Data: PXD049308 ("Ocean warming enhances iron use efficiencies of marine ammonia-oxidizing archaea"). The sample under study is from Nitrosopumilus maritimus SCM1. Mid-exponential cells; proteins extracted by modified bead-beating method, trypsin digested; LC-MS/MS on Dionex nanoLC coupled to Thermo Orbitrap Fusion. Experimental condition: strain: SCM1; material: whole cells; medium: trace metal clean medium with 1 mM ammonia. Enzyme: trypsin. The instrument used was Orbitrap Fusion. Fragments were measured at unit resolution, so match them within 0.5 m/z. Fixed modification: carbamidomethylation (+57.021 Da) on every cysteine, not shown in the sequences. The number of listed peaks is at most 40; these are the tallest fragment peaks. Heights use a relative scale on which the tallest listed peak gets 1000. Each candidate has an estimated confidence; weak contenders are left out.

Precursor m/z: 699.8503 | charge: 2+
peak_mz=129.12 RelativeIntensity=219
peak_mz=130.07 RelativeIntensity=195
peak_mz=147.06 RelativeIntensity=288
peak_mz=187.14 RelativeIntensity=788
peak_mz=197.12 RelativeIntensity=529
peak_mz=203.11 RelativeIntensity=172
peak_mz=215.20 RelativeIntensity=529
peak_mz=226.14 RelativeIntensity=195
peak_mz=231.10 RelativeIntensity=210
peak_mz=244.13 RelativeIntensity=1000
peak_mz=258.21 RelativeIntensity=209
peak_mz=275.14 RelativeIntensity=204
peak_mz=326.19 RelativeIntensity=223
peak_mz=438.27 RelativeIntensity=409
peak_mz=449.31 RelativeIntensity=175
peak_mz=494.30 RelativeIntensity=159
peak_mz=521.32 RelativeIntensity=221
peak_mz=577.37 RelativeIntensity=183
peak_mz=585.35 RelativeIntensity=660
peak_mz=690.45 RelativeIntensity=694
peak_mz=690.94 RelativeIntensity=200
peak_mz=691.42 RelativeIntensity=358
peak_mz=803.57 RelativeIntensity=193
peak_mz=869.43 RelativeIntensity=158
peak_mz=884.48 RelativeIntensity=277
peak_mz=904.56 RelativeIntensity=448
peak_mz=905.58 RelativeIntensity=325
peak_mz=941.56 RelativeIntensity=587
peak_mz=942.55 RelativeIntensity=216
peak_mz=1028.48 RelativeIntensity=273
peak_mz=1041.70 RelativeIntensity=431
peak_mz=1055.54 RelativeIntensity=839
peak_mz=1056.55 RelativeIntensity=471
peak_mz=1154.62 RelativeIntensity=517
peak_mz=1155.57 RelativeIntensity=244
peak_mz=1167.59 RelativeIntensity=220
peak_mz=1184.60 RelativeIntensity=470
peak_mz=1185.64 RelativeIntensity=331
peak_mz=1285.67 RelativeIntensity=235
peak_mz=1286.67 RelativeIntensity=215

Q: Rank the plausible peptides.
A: ITENGGEIFYQK (confidence 99%)

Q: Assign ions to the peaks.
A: 129.12 -> y1-H2O, 147.06 -> y1, 187.14 -> a2, 197.12 -> b2-H2O, 215.20 -> b2, 258.21 -> y2-NH3, 275.14 -> y2, 326.19 -> b3-H2O, 438.27 -> y3, 585.35 -> y4, 690.45 -> p-H2O++, 884.48 -> y7, 941.56 -> y8, 942.55 -> y8 M+1, 1055.54 -> y9, 1056.55 -> y9 M+1, 1167.59 -> y10-NH3, 1184.60 -> y10, 1185.64 -> y10 M+1, 1285.67 -> y11, 1286.67 -> y11 M+1